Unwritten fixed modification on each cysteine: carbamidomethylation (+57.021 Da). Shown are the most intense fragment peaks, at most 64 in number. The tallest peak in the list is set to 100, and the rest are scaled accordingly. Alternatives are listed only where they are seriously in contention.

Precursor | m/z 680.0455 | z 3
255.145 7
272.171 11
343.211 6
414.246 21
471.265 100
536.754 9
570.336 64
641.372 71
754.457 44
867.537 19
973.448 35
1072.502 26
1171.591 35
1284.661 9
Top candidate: LSGGEELTADVVLIAVGAAPR 99%
Mods: none
Monoisotopic mass: 2037.1106 Da
Error: +2.0 ppm
Matched intensity: 98%
From protein: Ferredoxin reductase (RAM_09290, A0A9R0U778)
Position in protein: 225-245
Taxon: Amycolatopsis mediterranei
Neutral mass: 2037.115 Da
Order not shown by the fragments: L1-D10, P20-R21
Labelled peaks: y2-NH3 255.15, y2 272.17, y3 343.21, y4 414.25, y5 471.27, y6 570.34, y7 641.37, y8 754.46, y9 867.54, b10 973.45, b11 1072.50, b12 1171.59, b13 1284.66

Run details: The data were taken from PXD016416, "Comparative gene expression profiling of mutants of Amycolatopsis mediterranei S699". Sample species: Amycolatopsis mediterranei S699. Sample conditions: material: cells. Protease: trypsin. Spectrometer: Q Exactive.